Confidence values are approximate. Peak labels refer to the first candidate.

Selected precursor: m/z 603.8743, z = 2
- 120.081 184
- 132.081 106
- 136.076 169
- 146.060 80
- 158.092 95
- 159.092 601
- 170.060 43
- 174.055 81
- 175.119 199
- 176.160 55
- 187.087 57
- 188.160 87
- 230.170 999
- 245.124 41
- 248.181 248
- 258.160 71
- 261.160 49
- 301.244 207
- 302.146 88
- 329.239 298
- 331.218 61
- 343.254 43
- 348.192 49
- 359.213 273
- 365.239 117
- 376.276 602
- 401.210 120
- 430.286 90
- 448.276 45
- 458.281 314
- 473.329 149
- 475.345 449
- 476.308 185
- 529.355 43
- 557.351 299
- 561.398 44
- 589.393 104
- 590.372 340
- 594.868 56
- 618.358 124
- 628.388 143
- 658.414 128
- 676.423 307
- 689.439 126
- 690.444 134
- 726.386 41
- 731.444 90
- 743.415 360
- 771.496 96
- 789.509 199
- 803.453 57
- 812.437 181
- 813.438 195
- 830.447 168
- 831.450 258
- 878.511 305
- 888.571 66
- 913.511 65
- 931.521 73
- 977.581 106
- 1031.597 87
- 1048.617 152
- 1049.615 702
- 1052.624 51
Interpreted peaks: 175.119: y1 +R | 618.358: y6 | 731.444: y7 +I | 878.511: y8 +F | 329.239: b1 +[TMT6plex]-V | 476.308: b2 +F | 589.393: b3 +I | 676.423: b4 +S | 789.509: b5 +L | 888.571: b6 +V | 158.092: y1-NH3 | 245.124: y2-NH3 | 302.146: y3-NH3 | 658.414: b4-H2O | 771.496: b5-H2O | 301.244: a1 | 561.398: a3 | 594.868: precursor-H2O^2 | 348.192: internal FIS | 120.081: immonium F | 230.170: whole tag
Likeliest peptide: [TMT6plex]-VFISLVGSR
Confidence: very high, 99%
Modifications: a TMT 6/10/11-plex tag on the N-terminus
Calculated monoisotopic mass: 1205.7335 Da
Error: +0.5 ppm
Share of listed intensity explained: 34%
Neutral mass: 1205.734 Da
Residues whose order the peaks leave open: G7-S8

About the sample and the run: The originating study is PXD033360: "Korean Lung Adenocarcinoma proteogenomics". The sample material stems from Homo sapiens. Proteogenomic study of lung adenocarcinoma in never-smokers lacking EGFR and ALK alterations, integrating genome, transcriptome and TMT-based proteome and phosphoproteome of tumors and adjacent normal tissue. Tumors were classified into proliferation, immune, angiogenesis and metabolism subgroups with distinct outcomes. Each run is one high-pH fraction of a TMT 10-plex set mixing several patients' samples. Experimental condition: material: lung tissue; clinical group: never-smoker lung adenocarcinoma without EGFR or ALK alteration; extract: tryptic peptides, high-pH reversed-phase fraction, global proteome; fraction: 10. Proteolysis: trypsin. Acquisition details: instrument Q Exactive, fragmentation HCD.